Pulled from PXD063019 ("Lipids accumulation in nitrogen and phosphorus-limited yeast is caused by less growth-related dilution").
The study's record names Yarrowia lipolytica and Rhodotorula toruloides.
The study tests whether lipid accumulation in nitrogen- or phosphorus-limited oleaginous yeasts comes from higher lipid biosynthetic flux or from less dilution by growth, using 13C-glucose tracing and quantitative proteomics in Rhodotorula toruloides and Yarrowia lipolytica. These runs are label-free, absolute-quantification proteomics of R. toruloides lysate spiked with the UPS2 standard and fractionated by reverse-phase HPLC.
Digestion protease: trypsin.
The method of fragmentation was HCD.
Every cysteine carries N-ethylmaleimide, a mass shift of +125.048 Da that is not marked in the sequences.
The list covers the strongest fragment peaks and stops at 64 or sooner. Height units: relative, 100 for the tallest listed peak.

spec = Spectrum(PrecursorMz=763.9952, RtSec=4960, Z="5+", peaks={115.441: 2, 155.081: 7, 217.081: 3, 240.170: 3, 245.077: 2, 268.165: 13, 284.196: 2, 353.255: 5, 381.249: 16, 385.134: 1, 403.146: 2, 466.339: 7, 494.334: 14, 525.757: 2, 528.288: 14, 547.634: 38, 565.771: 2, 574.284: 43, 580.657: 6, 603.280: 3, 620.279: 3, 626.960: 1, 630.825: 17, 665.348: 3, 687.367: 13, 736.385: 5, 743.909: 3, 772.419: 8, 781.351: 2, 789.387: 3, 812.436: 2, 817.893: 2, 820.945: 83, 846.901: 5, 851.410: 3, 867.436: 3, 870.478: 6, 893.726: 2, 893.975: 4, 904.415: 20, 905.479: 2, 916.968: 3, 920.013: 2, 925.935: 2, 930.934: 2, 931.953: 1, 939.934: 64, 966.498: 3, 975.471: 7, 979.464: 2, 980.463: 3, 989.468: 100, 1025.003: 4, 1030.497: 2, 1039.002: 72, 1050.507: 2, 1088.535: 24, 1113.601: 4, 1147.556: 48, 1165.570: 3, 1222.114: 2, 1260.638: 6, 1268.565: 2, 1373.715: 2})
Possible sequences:
1. DESAIQHEAMRPIVDDAVVVPGILLPAQDAHPQQR 99%
Elemental formula: C165H267N49O53S; Error: -0.7 ppm; Matched intensity: 93%; Bonds covered: 22 of 34; Observed mass: 3814.940 Da; Residues the ladder does not order: D1-E2, S3-A4, I5-H7, E8-R11, P12-V14, P32-R35
Peak annotations: 155.081: internal PG, 217.081: a2, 245.077: b2, 268.165: internal PGI, 284.196: internal GIL, 381.249: internal PGIL, 385.134: b4-H2O, 403.146: b4, 494.334: internal PGILL, 525.757: y9²⁺, 528.288: y4, 547.634: y15³⁺, 565.771: y10-NH3²⁺, 574.284: y10²⁺, 580.657: y16³⁺, 603.280: b16³⁺, 620.279: internal PAQDAH, 626.960: b17³⁺, 630.825: y11²⁺, 665.348: y5, 687.367: y12²⁺, 736.385: y6, 743.909: y13²⁺, 772.419: y14²⁺, 781.351: b7, 789.387: b14²⁺, 812.436: y15-NH3²⁺, 820.945: y15²⁺, 846.901: b15²⁺, 851.410: y7, 870.478: y16²⁺, 904.415: b16²⁺, 920.013: y17²⁺, 930.934: b17-H2O²⁺, 939.934: b17²⁺, 979.464: y8, 980.463: b18-H2O²⁺, 989.468: b18²⁺, 1030.497: b19-NH3²⁺, 1039.002: b19²⁺, 1050.507: y9, 1088.535: b20²⁺, 1147.556: y10, 1165.570: b22²⁺, 1222.114: b23²⁺, 1260.638: y11, 1268.565: b11, 1373.715: y12